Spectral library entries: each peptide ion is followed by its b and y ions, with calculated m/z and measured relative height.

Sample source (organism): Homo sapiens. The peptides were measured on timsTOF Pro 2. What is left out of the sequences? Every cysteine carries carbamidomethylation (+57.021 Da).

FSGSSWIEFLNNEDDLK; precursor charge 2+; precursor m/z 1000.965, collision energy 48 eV
mz[619.29] = 23 y5
mz[733.34] = 38 y6
mz[765.36] = 75 b7
mz[847.38] = 72 y7
mz[894.40] = 55 b8
mz[960.46] = 44 y8
mz[1107.53] = 47 y9
mz[1236.57] = 100 y10

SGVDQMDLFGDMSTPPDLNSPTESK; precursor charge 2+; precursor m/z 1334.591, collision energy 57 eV
mz[487.21] = 100 b5
mz[561.29] = 74 y5
mz[648.32] = 8 y6
mz[733.28] = 81 b7
mz[762.36] = 57 y7
mz[846.37] = 78 b8
mz[875.45] = 50 y8
mz[993.43] = 57 b9
mz[1087.53] = 51 y10
mz[1165.48] = 42 b11
mz[1184.58] = 24 y11
mz[1285.63] = 58 y12
mz[1296.52] = 11 b12
mz[1383.56] = 25 b13
mz[1484.60] = 53 b14

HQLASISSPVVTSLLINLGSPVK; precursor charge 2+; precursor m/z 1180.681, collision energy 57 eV
mz[246.18] = 85 y2
mz[266.12] = 71 b2
mz[343.23] = 51 y3
mz[379.21] = 19 b3
mz[450.25] = 100 b4
mz[487.29] = 76 y5
mz[537.28] = 48 b5
mz[600.37] = 38 y6
mz[650.36] = 81 b6
mz[714.41] = 27 y7
mz[737.39] = 96 b7
mz[824.43] = 80 b8
mz[827.50] = 32 y8
mz[940.58] = 36 y9
mz[1020.55] = 47 b10
mz[1053.67] = 48 y10
mz[1119.62] = 48 b11
mz[1140.70] = 61 y11
mz[1420.78] = 28 b14
mz[1536.94] = 60 y15
mz[1623.97] = 11 y16

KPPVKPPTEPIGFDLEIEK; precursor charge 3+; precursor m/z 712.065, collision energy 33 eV
mz[276.16] = 66 y2
mz[323.21] = 75 b3
mz[389.24] = 29 y3
mz[422.28] = 61 b4
mz[423.27] = 46 b8++
mz[487.79] = 38 b9++
mz[518.28] = 42 y4
mz[536.31] = 52 b10++
mz[550.37] = 47 b5
mz[580.81] = 42 y10++
mz[592.86] = 50 b11++
mz[631.37] = 67 y5
mz[647.42] = 21 b6
mz[744.39] = 57 y13++
mz[746.39] = 100 y6
mz[752.41] = 43 b14++
mz[792.91] = 52 y14++
mz[893.46] = 52 y7
mz[930.02] = 31 b17++
mz[950.48] = 52 y8
mz[955.02] = 47 y17++
mz[974.57] = 21 b9
mz[994.54] = 32 b18++
mz[1003.55] = 49 y18++
mz[1063.57] = 40 y9
mz[1160.62] = 42 y10
mz[1487.76] = 23 y13

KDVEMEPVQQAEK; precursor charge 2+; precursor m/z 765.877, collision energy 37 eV
mz[475.25] = 20 y4
mz[603.28] = 24 b5
mz[603.31] = 60 y5
mz[732.32] = 100 b6
mz[799.43] = 29 y7
mz[928.44] = 29 b8
mz[928.47] = 43 y8
mz[1059.51] = 14 y9
mz[1184.56] = 12 b10
mz[1188.56] = 17 y10

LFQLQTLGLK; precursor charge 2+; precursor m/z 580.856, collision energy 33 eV
mz[260.20] = 100 y2
mz[317.22] = 40 y3
mz[389.22] = 94 b3
mz[502.30] = 96 b4
mz[531.35] = 77 y5
mz[659.41] = 74 y6
mz[772.49] = 65 y7
mz[900.55] = 26 y8
mz[901.51] = 61 b8
mz[1047.62] = 39 y9

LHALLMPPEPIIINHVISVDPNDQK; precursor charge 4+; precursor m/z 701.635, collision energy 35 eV
mz[275.17] = 64 y2
mz[322.19] = 100 b3
mz[435.27] = 80 b4
mz[548.36] = 73 b5
mz[601.29] = 44 y5
mz[626.32] = 44 y11++
mz[679.40] = 73 b6
mz[716.32] = 46 y6
mz[739.88] = 82 y13++
mz[776.45] = 4 b7
mz[796.43] = 92 y14++
mz[815.39] = 38 y7
mz[852.97] = 82 y15++
mz[901.49] = 74 y16++
mz[902.42] = 37 y8
mz[966.02] = 53 y17++
mz[1002.54] = 35 b9
mz[1014.54] = 38 y18++
mz[1015.51] = 38 y9
mz[1114.57] = 32 y10
mz[1251.63] = 32 y11
mz[1365.68] = 33 y12
mz[1478.76] = 58 y13

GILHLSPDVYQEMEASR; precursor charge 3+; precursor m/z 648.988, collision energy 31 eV
mz[297.14] = 34 y5++
mz[333.19] = 51 y3
mz[417.23] = 44 b8++
mz[421.26] = 35 b4
mz[462.23] = 47 y4
mz[466.76] = 37 b9++
mz[507.22] = 52 y8++
mz[534.34] = 24 b5
mz[593.27] = 35 y5
mz[612.32] = 29 b11++
mz[621.37] = 12 b6
mz[722.31] = 64 y6
mz[742.37] = 30 b13++
mz[833.45] = 18 b8
mz[850.37] = 46 y7
mz[932.52] = 100 b9
mz[1013.44] = 10 y8
mz[1095.58] = 9 b10
mz[1223.64] = 24 b11
mz[1324.58] = 27 y11

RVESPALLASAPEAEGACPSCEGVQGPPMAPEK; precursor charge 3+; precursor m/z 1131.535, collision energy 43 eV
mz[373.21] = 53 y3
mz[444.25] = 88 y4
mz[696.88] = 73 b14++
mz[826.41] = 100 y8
mz[866.51] = 70 b8
mz[905.44] = 95 b18++
mz[937.55] = 37 b9
mz[954.47] = 35 y9
mz[1095.62] = 47 b11
mz[1110.56] = 42 y11
mz[1149.50] = 73 y22++
mz[1170.53] = 91 b23++
mz[1284.10] = 86 b25++

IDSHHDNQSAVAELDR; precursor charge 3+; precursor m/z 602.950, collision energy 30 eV
mz[403.23] = 34 y3
mz[474.20] = 100 b8++
mz[517.72] = 89 b9++
mz[532.27] = 67 y4
mz[553.24] = 94 b10++
mz[590.27] = 87 b5
mz[602.77] = 96 b11++
mz[603.31] = 94 y5
mz[677.82] = 34 y12++
mz[702.38] = 93 y6
mz[773.42] = 74 y7
mz[789.87] = 67 y14++
mz[847.38] = 11 y15++
mz[860.45] = 86 y8
mz[947.40] = 53 b8
mz[1034.43] = 97 b9
mz[1105.47] = 14 b10

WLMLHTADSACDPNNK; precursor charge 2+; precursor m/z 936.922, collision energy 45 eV
mz[300.17] = 41 b2
mz[431.21] = 100 b3
mz[472.25] = 69 y4
mz[587.28] = 58 y5
mz[782.40] = 41 b6
mz[818.35] = 58 y7
mz[853.44] = 42 b7
mz[905.38] = 48 y8
mz[968.47] = 69 b8
mz[1091.44] = 55 y10
mz[1192.49] = 57 y11
mz[1329.55] = 31 y12
mz[1401.59] = 26 b12
mz[1573.67] = 41 y14

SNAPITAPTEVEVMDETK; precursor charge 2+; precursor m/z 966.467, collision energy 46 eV
mz[370.17] = 97 b4
mz[377.20] = 61 y3
mz[584.30] = 48 b6
mz[655.34] = 41 b7
mz[851.38] = 47 y7
mz[950.45] = 68 y8
mz[1277.59] = 100 y11
mz[1348.63] = 35 y12
mz[1449.68] = 29 y13

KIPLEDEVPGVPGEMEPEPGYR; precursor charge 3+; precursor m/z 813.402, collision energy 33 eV
mz[359.68] = 77 y6++
mz[395.20] = 46 y3
mz[492.26] = 29 y4
mz[631.28] = 82 y11++
mz[696.39] = 25 b6
mz[718.35] = 100 y6
mz[730.89] = 42 b14++
mz[757.85] = 78 y14++
mz[825.44] = 55 b7
mz[847.39] = 38 y7
mz[860.93] = 66 b16++
mz[924.50] = 40 b8
mz[978.43] = 42 y8
mz[1078.58] = 41 b10
mz[1132.54] = 38 b21++
mz[1177.65] = 32 b11
mz[1261.55] = 12 y11

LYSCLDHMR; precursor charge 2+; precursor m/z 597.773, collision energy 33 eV
mz[277.15] = 7 b2
mz[306.16] = 25 y2
mz[364.19] = 42 b3
mz[443.22] = 100 y3
mz[558.25] = 9 y4
mz[671.33] = 76 y5
mz[831.36] = 60 y6
mz[918.39] = 75 y7
mz[1081.46] = 35 y8